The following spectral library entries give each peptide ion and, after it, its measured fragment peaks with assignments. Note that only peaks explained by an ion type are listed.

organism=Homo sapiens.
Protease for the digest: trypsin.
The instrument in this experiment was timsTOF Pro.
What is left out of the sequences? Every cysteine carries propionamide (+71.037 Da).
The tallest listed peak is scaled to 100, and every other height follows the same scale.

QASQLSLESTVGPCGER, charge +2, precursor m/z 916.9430
picco 398.1682: 3 b4-NH3,
picco 415.1936: 5 b4,
picco 511.2477: 5 b5-NH3,
picco 528.2779: 13 b5,
picco 597.3020: 5 b6-H2O,
picco 598.2832: 4 b6-NH3,
picco 615.3127: 3 b6,
picco 632.2831: 11 y5,
picco 653.2997: 3 y12++,
picco 689.3046: 26 y6,
picco 728.3991: 4 b7,
picco 788.3691: 9 y7,
picco 840.4255: 3 b8-NH3,
picco 889.4207: 6 y8,
picco 976.4595: 13 y9,
picco 1105.4873: 12 y10,
picco 1126.5763: 12 b11-H2O,
picco 1218.5774: 3 y11,
picco 1305.6060: 17 y12,
picco 1832.8882: 100 precursor
Chance of being right: 99%